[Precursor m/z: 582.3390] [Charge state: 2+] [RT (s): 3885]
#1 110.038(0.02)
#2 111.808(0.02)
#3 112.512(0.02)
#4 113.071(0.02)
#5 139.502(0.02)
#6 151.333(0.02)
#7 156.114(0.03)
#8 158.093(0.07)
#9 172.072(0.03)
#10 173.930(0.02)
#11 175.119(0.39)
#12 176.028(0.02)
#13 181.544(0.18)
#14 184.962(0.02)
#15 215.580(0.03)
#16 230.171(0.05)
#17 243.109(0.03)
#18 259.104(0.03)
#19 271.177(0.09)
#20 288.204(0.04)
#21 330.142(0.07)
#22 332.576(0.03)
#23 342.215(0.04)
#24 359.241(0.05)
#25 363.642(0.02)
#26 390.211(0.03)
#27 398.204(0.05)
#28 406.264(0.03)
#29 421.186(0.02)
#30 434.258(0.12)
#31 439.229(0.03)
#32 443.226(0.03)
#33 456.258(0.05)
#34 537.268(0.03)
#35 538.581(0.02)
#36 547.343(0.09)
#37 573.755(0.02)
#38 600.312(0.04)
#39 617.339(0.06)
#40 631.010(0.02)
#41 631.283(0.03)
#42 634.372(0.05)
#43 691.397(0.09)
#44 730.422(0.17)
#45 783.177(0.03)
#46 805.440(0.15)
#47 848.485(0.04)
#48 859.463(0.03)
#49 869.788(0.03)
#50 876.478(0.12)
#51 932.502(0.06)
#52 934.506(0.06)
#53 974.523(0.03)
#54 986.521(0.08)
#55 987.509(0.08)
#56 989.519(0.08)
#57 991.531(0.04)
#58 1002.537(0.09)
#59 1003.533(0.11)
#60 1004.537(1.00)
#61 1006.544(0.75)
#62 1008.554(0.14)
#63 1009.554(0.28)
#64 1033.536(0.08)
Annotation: 175.119 = y1, 730.422 = y7, 805.440 = b5, 434.258 = b1, 876.478 = b6, 547.343 = b2, 271.177 = y2-NH3, 691.397 = b4, 330.142 = SGNA internal, 158.093 = y1-NH3, 617.339 = y6, 456.258 = y4-NH3, 634.372 = b3, 359.241 = y3, 288.204 = y2, 848.485 = a6, 342.215 = y3-NH3, 600.312 = y6-NH3, 406.264 = a1, 259.104 = SGN internal, 243.109 = GNA internal
Candidate: [+304.2071]-EISGNALR
Assignment confidence: 99%
PTMs: a TMTpro tag on the N-terminus
Elemental formula: C43[13C]7H87N13[15N]2O16
Bonds covered: 7 of 7
Protein match: Glutamate receptor ionotropic, NMDA 1 (Grin1, P35438)
Taxon: Mus musculus
Precursor neutral mass: 1162.663 Da
Residues the ladder does not order: none

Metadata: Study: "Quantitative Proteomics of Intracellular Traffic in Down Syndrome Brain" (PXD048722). The sample was sourced from Mus musculus. Digested with trypsin. Instrument of acquisition: Orbitrap Fusion.